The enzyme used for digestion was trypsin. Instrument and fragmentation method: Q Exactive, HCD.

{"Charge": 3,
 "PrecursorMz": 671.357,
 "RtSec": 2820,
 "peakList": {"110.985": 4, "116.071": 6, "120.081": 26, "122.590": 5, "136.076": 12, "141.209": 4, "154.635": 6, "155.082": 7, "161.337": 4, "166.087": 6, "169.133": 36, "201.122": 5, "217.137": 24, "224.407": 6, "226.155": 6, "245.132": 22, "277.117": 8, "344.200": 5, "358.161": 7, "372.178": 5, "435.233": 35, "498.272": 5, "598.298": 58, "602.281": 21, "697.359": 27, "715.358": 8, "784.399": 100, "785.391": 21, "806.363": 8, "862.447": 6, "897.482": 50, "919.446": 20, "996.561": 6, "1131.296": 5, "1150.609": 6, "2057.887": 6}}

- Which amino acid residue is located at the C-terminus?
  Arginine [R].

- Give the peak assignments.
  435.233 y3 +PYR | 598.298 y4 +Y | 697.359 y5 +V | 784.399 y6 +S | 897.482 y7 +L | 996.561 y8 +V | 1150.609 y10 +GP | 245.132 b2 +IM | 344.200 b3 +V | 602.281 b5 +EE | 715.358 b6 +I | 862.447 b7 +F | 919.446 b8 +G | 217.137 a2 | 155.082 int GP | 201.122 int LS | 358.161 int VEE | 372.178 int EEI | 120.081 immonium F | 136.076 immonium Y

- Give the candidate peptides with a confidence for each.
  IMVEEIFGPVLSVYPYR (firm, 99%)

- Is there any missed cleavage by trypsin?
  None present.